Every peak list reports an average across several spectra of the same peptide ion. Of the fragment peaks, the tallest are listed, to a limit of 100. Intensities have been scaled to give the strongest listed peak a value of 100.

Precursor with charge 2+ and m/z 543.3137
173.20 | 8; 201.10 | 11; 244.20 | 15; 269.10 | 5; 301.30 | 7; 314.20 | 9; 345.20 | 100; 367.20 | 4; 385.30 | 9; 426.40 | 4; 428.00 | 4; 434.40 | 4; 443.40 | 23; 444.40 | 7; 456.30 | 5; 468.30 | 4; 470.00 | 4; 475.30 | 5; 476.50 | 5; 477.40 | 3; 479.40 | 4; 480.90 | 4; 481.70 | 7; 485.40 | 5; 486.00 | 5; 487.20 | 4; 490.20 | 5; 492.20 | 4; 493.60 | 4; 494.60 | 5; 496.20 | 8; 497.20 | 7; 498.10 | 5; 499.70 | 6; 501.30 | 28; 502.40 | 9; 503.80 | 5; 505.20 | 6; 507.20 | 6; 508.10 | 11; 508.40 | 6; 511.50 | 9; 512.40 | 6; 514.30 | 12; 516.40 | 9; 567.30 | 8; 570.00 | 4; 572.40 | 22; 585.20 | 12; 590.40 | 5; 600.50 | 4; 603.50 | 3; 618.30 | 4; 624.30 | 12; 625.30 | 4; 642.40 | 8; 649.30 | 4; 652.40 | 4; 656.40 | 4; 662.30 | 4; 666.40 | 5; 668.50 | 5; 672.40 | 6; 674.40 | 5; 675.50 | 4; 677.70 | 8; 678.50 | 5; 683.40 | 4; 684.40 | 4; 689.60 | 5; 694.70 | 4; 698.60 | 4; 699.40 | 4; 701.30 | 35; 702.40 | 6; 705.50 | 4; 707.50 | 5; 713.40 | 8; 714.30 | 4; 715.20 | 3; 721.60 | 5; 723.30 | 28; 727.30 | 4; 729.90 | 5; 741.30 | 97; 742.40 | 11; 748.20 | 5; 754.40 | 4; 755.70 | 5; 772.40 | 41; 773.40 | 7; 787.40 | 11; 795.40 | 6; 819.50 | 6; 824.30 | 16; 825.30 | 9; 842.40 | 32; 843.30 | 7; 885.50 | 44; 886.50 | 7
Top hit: SLLAEAGVTPK [confident]
Theoretical neutral mass: 1084.6128 Da; Share of listed intensity explained: 64%; Protein: Heat shock protein 104 (hsp104, O94641); Residues: 127-137; Taxon: Schizosaccharomyces pombe; Stretches of unproven order: S1-L2, P10-K11
Peak annotations:
m/z 173.20: a2
m/z 201.10: b2
m/z 244.20: y2
m/z 314.20: b3
m/z 345.20: y3
m/z 367.20: b4-H2O
m/z 385.30: b4
m/z 443.40: y9++
m/z 496.20: b5-H2O
m/z 501.30: y5
m/z 502.40: y5 13C
m/z 514.30: b5
m/z 567.30: b6-H2O
m/z 572.40: y6
m/z 585.20: b6
m/z 624.30: b7-H2O
m/z 625.30: b7-H2O 13C
m/z 642.40: b7
m/z 683.40: y7-H2O
m/z 701.30: y7
m/z 702.40: y7 13C
m/z 713.40: a8
m/z 723.30: b8-H2O
m/z 741.30: b8
m/z 742.40: b8 13C
m/z 754.40: y8-H2O
m/z 772.40: y8
m/z 773.40: y8 13C
m/z 842.40: b9
m/z 843.30: b9 13C
m/z 885.50: y9
m/z 886.50: y9 13C

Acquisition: Material from Schizosaccharomyces pombe was analysed. Fragmentation technique: CID. Fragment tolerance: 0.5 m/z.